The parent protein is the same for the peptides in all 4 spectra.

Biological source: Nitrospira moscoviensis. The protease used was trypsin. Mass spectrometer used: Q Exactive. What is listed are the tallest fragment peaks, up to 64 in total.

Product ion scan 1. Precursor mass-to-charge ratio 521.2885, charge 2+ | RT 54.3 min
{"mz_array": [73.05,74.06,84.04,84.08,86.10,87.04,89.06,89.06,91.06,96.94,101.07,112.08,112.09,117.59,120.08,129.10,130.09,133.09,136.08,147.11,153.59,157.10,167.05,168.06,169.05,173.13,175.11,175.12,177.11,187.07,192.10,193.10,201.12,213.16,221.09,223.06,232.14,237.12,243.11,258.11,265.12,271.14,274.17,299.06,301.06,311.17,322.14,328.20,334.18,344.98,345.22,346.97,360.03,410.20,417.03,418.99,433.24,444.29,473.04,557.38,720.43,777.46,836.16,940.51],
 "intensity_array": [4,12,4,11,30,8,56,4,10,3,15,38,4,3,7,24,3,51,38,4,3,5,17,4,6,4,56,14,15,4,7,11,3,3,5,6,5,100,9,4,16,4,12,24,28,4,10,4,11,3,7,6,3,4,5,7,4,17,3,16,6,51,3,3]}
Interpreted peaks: {"237.12": "a(2)", "777.46": "y(7)", "136.08": "imm. Y", "86.10": "imm. L/I", "444.29": "y(4)", "557.38": "y(5)", "265.12": "b(2)", "175.12": "y(1)", "74.06": "a(1)", "334.18": "GYL internal", "322.14": "b(3)", "345.22": "y(3)", "720.43": "y(6)", "232.14": "y(2)", "328.20": "y(3)-NH3", "112.09": "imm. R-NH3", "433.24": "GYLV internal", "940.51": "y(8)"}
Shortlist: {"TYGYLVIGR": "99%"}

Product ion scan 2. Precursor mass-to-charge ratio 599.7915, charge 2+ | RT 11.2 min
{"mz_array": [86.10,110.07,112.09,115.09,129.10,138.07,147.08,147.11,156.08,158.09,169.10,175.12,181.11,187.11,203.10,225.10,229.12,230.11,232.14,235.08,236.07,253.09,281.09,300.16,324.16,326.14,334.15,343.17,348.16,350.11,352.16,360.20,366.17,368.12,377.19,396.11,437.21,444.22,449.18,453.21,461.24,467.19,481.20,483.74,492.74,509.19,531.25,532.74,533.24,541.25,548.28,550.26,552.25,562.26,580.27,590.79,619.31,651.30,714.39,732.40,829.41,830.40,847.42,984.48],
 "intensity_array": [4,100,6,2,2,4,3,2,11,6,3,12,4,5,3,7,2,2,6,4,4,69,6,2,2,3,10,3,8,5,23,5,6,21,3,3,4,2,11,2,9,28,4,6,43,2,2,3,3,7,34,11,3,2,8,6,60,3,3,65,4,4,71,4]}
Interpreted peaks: {"110.07": "imm. H", "847.42": "y(8)", "253.09": "DH internal", "732.40": "y(7)", "619.31": "y(6)", "492.74": "y(9)++", "548.28": "y(5)", "467.19": "b(4)", "352.16": "b(3)", "368.12": "DHD internal", "175.12": "y(1)", "550.26": "y(10)++", "449.18": "b(4)-H2O", "334.15": "b(3)-H2O", "461.24": "y(4)", "580.27": "b(5)", "225.10": "DH-CO internal", "541.25": "y(10)-H2O++", "590.79": "precursor-H2O++", "112.09": "imm. R-NH3", "366.17": "HDL internal", "232.14": "y(2)", "483.74": "y(9)-H2O++", "158.09": "y(1)-NH3", "187.11": "a(2)", "360.20": "y(3)", "481.20": "DHDL internal", "984.48": "y(9)", "830.40": "y(8)-NH3", "829.41": "y(8)-H2O", "86.10": "imm. L/I", "437.21": "HDLA internal", "343.17": "y(3)-NH3", "651.30": "b(6)", "714.39": "y(7)-H2O", "324.16": "a(3)", "230.11": "TQ internal", "562.26": "b(5)-H2O", "229.12": "DL internal", "531.25": "y(5)-NH3", "444.22": "y(4)-NH3", "300.16": "DLA internal"}
Shortlist: {"VDHDLASTQGR": "99%"}

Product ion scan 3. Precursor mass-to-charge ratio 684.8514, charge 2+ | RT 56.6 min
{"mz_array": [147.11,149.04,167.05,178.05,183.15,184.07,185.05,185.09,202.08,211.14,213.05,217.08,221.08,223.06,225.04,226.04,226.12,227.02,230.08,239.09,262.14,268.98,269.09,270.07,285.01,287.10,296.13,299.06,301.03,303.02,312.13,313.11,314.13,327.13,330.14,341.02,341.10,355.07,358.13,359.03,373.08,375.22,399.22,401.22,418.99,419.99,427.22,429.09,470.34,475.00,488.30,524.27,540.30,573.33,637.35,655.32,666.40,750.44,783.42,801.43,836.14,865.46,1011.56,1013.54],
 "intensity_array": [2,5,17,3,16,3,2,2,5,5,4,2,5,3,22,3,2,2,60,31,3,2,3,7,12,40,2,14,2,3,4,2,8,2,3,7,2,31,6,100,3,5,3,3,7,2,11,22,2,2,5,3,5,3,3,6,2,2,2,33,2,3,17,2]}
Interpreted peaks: {"230.08": "b(2)", "287.10": "b(3)", "801.43": "y(7)", "1011.56": "y(9)", "427.22": "IPSE internal", "314.13": "PSE internal", "270.07": "b(3)-NH3", "655.32": "PSEILD internal", "358.13": "b(4)", "488.30": "y(4)", "375.22": "y(3)", "202.08": "a(2)", "213.05": "b(2)-NH3", "637.35": "PIPSEI internal", "524.27": "PIPSE internal", "330.14": "a(4)", "401.22": "y(7)++", "262.14": "y(2)", "269.09": "b(3)-H2O", "341.10": "b(4)-NH3", "783.42": "y(7)-H2O", "147.11": "y(1)", "226.12": "GAP internal"}
Shortlist: {"NDGAPIPSEILDK": "99%"}

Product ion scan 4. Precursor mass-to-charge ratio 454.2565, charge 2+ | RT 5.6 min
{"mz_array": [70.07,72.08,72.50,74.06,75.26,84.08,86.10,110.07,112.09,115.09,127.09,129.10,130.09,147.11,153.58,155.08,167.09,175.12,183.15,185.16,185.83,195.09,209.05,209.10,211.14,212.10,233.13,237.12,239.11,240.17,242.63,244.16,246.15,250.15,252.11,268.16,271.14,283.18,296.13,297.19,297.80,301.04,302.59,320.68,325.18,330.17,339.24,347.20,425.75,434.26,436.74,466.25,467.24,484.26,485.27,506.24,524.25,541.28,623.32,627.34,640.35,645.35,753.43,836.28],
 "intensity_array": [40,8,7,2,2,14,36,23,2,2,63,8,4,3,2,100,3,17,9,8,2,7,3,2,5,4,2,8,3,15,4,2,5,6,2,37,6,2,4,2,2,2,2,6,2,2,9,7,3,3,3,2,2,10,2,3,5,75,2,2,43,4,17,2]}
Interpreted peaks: {"155.08": "b(2)", "541.28": "y(5)", "127.09": "a(2)", "640.35": "y(6)", "70.07": "imm. P", "268.16": "b(3)", "86.10": "imm. L/I", "110.07": "imm. H", "753.43": "y(7)", "175.12": "y(1)", "240.17": "a(3)", "484.26": "y(4)", "183.15": "PL-CO internal", "72.08": "imm. V", "195.09": "GH internal", "347.20": "y(3)", "320.68": "y(6)++", "250.15": "b(3)-H2O", "271.14": "y(5)++", "246.15": "y(2)", "211.14": "PL internal", "524.25": "y(5)-NH3", "296.13": "GHT internal", "242.63": "y(4)++", "425.75": "y(8)++", "167.09": "GH-CO internal", "239.11": "HT internal", "467.24": "y(4)-NH3", "466.25": "y(4)-H2O", "623.32": "y(6)-NH3", "112.09": "imm. R-NH3", "74.06": "imm. T", "330.17": "y(3)-NH3"}
Shortlist: {"GPLVGHTAR": "99%"}

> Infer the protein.
histidine kinase (NITMOv2_0569, A0A0K2G7U8).

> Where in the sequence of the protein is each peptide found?
GPLVGHTAR (63-71), TYGYLVIGR (129-137), VDHDLASTQGR (281-291), NDGAPIPSEILDK (546-558).

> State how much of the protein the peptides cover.
Residue count: 42 covered of 627 total (7%).